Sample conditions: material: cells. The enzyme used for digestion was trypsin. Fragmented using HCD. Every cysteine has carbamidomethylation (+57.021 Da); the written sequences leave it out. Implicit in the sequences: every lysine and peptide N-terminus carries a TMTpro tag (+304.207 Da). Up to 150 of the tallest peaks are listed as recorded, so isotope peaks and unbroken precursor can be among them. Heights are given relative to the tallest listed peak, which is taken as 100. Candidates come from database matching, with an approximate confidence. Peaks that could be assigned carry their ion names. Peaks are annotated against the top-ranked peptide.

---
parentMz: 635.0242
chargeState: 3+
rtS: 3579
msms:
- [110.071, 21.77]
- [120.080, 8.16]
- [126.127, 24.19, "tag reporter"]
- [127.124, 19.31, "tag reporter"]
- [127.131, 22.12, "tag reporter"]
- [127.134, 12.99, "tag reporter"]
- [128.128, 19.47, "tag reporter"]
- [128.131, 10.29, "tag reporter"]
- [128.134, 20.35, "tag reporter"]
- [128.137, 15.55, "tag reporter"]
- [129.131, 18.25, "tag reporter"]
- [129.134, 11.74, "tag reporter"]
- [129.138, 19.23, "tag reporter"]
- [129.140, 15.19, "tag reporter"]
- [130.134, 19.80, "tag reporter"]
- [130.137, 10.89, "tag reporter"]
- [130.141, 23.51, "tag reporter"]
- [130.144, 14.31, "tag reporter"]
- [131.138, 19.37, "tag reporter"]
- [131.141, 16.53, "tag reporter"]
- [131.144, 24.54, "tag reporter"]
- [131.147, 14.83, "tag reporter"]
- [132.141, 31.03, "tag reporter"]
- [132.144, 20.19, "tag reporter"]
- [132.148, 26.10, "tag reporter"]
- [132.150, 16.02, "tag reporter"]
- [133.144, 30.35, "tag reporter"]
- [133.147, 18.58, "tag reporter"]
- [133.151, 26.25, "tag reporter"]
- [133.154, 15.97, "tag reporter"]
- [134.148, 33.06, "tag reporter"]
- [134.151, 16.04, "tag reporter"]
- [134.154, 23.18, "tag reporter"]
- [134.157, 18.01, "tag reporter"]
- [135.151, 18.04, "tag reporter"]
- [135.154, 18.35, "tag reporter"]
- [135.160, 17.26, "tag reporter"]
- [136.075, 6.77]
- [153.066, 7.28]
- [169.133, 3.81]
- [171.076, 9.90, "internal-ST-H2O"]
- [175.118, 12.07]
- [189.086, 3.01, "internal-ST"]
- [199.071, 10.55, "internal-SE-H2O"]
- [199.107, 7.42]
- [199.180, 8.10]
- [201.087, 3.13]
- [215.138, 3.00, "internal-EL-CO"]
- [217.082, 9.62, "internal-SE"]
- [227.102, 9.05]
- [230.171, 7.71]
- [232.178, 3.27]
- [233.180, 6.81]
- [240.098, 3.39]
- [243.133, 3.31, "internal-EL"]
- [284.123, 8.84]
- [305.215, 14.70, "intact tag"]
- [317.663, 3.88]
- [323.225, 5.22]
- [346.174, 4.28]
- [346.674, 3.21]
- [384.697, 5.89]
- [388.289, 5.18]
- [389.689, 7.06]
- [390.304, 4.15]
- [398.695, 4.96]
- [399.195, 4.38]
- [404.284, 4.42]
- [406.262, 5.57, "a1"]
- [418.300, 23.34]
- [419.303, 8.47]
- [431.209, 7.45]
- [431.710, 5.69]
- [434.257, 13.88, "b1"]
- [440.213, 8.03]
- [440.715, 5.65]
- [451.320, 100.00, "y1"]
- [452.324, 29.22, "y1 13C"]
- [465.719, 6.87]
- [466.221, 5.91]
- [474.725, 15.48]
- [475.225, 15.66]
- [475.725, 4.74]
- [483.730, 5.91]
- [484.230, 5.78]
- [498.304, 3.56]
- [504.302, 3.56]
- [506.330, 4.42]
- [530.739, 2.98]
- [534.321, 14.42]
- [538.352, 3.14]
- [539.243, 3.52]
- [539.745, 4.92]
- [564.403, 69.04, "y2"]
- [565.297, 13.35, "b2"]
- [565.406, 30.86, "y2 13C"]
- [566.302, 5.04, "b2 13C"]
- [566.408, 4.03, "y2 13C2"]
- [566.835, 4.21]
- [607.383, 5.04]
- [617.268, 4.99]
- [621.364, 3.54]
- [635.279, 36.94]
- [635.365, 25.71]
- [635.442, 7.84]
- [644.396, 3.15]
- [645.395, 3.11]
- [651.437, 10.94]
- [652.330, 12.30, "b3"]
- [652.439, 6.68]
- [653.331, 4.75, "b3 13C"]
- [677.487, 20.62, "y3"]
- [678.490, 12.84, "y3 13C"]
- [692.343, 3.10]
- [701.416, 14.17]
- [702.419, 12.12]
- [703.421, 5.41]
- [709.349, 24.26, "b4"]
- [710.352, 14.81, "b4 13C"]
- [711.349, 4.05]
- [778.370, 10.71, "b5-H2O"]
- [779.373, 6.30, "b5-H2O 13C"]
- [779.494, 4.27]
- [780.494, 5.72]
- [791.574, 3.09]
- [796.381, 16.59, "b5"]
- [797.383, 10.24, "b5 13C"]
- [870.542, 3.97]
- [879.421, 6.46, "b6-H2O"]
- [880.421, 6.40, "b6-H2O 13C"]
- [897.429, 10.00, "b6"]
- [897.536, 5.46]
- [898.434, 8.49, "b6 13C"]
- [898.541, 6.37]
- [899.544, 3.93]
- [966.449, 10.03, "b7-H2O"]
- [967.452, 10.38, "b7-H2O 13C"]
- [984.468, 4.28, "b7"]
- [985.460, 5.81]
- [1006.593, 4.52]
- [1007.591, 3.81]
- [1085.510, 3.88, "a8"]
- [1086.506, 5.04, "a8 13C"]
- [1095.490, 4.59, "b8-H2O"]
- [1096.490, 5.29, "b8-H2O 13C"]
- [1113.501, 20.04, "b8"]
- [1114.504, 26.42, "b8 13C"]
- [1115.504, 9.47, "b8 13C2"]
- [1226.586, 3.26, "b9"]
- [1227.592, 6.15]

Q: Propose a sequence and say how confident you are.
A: EMSGSTSELLIK [0.90]

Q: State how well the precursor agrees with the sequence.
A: theoretical_mz=635.0282; error=-6.4 ppm.

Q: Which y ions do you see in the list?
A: y1, y2 and y3.